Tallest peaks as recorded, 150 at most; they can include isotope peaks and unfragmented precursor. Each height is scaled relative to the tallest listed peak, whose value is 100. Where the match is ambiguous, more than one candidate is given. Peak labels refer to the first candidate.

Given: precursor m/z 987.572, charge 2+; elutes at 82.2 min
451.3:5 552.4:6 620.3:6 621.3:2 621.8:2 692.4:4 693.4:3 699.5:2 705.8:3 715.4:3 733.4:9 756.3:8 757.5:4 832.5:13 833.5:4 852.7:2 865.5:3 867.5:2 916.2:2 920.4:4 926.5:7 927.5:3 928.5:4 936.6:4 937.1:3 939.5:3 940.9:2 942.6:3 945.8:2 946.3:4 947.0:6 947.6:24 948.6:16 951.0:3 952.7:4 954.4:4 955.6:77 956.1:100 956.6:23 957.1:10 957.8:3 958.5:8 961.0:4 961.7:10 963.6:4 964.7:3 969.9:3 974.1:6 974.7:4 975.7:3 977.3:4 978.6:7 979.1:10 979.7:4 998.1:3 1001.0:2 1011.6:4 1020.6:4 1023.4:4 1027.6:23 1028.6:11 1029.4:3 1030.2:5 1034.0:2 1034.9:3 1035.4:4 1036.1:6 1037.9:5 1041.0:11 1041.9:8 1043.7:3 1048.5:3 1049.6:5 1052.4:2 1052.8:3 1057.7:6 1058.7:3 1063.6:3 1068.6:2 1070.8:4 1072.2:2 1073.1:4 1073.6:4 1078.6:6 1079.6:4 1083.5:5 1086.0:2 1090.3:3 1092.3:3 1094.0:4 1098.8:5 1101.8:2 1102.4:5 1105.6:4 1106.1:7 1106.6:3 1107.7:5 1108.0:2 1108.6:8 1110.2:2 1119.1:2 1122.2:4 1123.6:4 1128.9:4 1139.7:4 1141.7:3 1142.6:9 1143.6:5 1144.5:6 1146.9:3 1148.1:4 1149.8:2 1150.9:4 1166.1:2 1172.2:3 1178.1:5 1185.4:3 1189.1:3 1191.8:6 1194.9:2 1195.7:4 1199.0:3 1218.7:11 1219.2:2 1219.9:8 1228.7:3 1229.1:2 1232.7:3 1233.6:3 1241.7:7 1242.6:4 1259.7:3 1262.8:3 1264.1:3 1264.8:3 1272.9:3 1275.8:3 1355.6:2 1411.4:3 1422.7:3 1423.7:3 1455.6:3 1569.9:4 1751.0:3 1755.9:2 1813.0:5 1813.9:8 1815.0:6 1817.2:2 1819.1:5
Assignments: 451.3 = y1+, 552.4 = y2+, 620.3 = b3+, 699.5 = y3+, 715.4 = b4-H2O+, 733.4 = b4+, 756.3 = y4+, 757.5 = y4+ 13C, 832.5 = b5+, 833.5 = b5+ 13C, 926.5 = y6+, 927.5 = y6+ 13C, 947.6 = b6+, 948.6 = b6+ 13C, 1027.6 = y7+, 1028.6 = y7+ 13C, 1105.6 = b8+, 1142.6 = y8+, 1143.6 = y8+ 13C, 1218.7 = b9+, 1241.7 = y9+, 1242.6 = y9+ 13C, 1275.8 = b10+, 1422.7 = b11+, 1423.7 = b11+ 13C
Best match: [TMTpro]-TLTIVDTGIGM[Oxidation]TK[TMTpro] (65%) / [TMTpro]-TLTLVDTGIGM[Oxidation]TK[TMTpro] (30%)
The I/L forms fit the peaks equally well.
Observed mass: 1973.129 Da

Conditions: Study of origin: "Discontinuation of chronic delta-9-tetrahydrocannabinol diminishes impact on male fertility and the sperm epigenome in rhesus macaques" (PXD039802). Material from Macaca mulatta was analysed. Recorded for this sample: run type: fraction series; material: seminal fluid; mixed conditions: pre-THC, moderate THC, heavy THC and post-discontinuation samples plus pooled reference. Proteins were proteolysed with trypsin. Instrument | Orbitrap Fusion. Fragment masses are of low resolution, good to about 0.5 m/z.